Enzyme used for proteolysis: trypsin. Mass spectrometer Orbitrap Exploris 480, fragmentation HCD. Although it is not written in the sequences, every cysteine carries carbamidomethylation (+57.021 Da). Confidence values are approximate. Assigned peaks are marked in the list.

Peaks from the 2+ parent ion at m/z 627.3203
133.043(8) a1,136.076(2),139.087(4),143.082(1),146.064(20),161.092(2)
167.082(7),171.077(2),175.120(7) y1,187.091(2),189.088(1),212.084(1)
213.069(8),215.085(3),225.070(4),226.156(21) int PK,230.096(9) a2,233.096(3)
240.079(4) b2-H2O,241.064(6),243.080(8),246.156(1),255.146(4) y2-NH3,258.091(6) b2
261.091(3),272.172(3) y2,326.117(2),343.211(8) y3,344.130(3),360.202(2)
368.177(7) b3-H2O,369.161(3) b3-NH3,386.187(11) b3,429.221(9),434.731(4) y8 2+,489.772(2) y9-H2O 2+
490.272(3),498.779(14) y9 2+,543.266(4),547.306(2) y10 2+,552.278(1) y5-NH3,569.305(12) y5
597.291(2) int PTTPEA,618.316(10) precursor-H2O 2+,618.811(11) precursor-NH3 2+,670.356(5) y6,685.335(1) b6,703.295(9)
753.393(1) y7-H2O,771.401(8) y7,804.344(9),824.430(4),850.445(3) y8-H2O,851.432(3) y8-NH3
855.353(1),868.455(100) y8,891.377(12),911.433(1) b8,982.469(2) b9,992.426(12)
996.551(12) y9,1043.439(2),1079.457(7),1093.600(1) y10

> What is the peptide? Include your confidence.
CPKPTTPEAPR
ID confidence: confident, 99%

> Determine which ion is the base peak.
The ion observed at m/z 868.455 is y8. It represents the last 8 residues (PTTPEAPR), charge 1+.

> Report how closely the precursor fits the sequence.
With a calculated m/z of 627.3190, the error comes to +2.1 ppm.

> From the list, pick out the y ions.
y1, y2, y3, y5, y6, y7, y8, y9 and y10.